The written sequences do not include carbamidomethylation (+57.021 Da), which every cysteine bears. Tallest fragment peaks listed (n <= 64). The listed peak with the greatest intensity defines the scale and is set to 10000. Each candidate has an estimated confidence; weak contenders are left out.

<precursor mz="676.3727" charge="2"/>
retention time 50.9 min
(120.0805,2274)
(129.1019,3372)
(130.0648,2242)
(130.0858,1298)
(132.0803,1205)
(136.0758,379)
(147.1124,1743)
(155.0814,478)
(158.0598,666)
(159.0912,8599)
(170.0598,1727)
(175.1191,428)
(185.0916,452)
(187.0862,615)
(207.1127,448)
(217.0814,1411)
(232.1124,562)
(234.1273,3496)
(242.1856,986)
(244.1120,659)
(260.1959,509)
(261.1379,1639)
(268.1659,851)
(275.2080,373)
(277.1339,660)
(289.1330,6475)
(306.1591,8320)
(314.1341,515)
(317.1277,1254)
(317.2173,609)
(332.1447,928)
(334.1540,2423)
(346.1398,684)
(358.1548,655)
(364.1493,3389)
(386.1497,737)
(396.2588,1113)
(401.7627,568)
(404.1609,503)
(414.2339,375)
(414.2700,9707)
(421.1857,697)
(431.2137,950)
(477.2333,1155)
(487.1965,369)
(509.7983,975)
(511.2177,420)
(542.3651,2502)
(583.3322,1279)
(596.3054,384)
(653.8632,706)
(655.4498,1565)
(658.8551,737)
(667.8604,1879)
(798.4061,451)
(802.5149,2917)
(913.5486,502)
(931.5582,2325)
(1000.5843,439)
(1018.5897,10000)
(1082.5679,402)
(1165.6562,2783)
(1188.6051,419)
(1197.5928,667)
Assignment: WFSEFLKPGLK, probability 99%
PTMs: none; Theoretical neutral mass: 1350.7336 Da
Ion assignments:
- F immonium, 120.0805
- y1-H2O, 129.1019
- y1-NH3, 130.0858
- y1, 147.1124
- int. PG, 155.0814
- W immonium, 159.0912
- int. SE, 217.0814
- y2-H2O, 242.1856
- y2, 260.1959
- int. PGL, 268.1659
- a2, 306.1591
- y3, 317.2173
- b2, 334.1540
- int. FSE-H2O, 346.1398
- int. FSE, 364.1493
- y4-H2O, 396.2588
- y7^2, 401.7627
- y4, 414.2700
- b3, 421.1857
- int. SEFL, 477.2333
- y9^2, 509.7983
- int. FSEF, 511.2177
- y5, 542.3651
- y10^2, 583.3322
- y6, 655.4498
- precursor-NH3^2, 667.8604
- y7, 802.5149
- y8-H2O, 913.5486
- y8, 931.5582
- y9-H2O, 1000.5843
- y9, 1018.5897
- y10, 1165.6562
- b10-NH3, 1188.6051

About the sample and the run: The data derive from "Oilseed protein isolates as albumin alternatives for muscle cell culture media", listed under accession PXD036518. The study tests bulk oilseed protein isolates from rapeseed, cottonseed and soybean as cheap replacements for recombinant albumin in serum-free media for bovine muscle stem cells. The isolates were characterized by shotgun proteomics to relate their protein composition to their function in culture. Conditions of this sample: organism: Brassica napus; material: rapeseed protein isolate; extract: alkaline extraction, acid precipitation, soluble at pH 7.2, ultrafiltration 3 kDa. Peptides were generated by digestion with trypsin. Precursors were fragmented using HCD; instrument: Orbitrap Exploris 480.